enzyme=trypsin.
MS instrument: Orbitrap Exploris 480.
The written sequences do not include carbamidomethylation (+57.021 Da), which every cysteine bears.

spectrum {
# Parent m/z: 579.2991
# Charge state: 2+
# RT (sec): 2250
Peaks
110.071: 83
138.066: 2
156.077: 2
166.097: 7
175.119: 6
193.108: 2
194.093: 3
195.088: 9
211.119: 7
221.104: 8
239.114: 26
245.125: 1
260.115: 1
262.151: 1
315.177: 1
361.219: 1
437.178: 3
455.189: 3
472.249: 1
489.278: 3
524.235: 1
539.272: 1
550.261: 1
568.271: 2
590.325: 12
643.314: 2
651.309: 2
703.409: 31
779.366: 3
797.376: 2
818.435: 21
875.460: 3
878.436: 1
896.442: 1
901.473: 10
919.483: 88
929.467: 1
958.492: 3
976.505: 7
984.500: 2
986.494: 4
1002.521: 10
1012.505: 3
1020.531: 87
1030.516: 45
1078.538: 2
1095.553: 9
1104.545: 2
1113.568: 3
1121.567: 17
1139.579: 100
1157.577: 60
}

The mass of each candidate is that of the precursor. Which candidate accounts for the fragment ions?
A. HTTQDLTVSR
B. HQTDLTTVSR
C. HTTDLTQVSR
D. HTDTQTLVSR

The answer is C.

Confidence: confident, 99%
Annotation: 175.119 [y1+] | 262.151 [y2+] | 361.219 [y3+] | 489.278 [y4+] | 590.325 [y5+] | 703.409 [y6+] | 818.435 [y7+] | 919.483 [y8+] | 1020.531 [y9+] | 239.114 [b2+] | 455.189 [b4+] | 568.271 [b5+] | 797.376 [b7+] | 896.442 [b8+] | 245.125 [y2-NH3+] | 472.249 [y4-NH3+] | 901.473 [y8-H2O+] | 1002.521 [y9-H2O+] | 221.104 [b2-H2O+] | 437.178 [b4-H2O+] | 550.261 [b5-H2O+] | 651.309 [b6-H2O+] | 779.366 [b7-H2O+] | 878.436 [b8-H2O+] | 211.119 [a2+] | 110.071 [immonium H]